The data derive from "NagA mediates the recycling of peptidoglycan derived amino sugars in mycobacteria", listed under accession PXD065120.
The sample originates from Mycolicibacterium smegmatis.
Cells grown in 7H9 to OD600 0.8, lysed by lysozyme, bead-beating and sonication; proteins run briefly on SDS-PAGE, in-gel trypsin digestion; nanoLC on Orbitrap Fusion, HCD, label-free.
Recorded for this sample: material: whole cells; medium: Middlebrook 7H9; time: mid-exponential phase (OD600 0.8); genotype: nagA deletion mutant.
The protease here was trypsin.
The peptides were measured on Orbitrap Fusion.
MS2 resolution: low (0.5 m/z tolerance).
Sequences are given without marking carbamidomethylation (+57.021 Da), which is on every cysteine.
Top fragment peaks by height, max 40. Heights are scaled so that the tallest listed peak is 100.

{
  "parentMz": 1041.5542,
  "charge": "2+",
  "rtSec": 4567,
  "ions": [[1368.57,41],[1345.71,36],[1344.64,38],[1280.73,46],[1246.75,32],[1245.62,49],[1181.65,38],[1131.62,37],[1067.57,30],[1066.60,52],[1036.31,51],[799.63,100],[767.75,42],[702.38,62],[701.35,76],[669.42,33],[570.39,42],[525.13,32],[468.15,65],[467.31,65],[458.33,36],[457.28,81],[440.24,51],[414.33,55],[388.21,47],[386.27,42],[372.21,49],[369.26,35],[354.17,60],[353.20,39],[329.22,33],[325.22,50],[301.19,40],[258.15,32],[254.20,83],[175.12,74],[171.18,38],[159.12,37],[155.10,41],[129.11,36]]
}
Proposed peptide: AAATGLPGVVDGGTM[+15.9949]VVIQGPR
Confidence: fairly high
Mods: oxidation on M15
Elemental formula: C89H152N26O29S
Calculated mass: 2081.0939 Da
Error: -0.0 ppm
Bond coverage: 10 of 21
Taxon: Mycolicibacterium smegmatis
Stretches of unproven order: A1-G5, P7-V9, D11-G13, T14-V16, G20-P21
Ion assignments: 799.63 (y16^2), 254.20 (y2-18), 457.28 (y4), 175.12 (y1), 467.31 (b6-18), 354.17 (b5-18), 1066.60 (b13), 1245.62 (y12), 372.21 (b5), 570.39 (y5), 1344.64 (y13), 1345.71 (y13 isotope), 329.22 (y3), 669.42 (y6), 1246.75 (y12 isotope), 1067.57 (b13 isotope)